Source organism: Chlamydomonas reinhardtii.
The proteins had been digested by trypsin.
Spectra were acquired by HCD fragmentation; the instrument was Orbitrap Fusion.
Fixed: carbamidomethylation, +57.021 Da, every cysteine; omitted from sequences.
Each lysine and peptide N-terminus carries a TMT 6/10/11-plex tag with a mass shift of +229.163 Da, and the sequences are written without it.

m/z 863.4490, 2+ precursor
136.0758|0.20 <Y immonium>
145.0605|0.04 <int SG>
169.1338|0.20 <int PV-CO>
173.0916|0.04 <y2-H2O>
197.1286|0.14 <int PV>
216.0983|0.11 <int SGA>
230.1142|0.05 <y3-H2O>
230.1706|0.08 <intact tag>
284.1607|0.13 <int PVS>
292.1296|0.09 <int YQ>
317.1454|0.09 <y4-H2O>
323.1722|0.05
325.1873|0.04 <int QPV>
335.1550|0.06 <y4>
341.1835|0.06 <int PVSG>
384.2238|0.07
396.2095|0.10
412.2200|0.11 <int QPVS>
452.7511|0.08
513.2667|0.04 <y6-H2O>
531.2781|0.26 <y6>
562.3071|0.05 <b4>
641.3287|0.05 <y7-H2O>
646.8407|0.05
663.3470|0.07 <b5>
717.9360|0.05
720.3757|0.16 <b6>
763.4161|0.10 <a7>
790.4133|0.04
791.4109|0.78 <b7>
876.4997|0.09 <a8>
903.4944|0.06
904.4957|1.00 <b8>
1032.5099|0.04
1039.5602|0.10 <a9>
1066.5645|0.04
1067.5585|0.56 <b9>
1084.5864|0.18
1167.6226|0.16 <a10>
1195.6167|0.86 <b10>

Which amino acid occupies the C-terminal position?
T (threonine).

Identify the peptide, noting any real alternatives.
GTSSTGALYQPVSGAT (prob. 99%)

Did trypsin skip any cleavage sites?
No site was missed.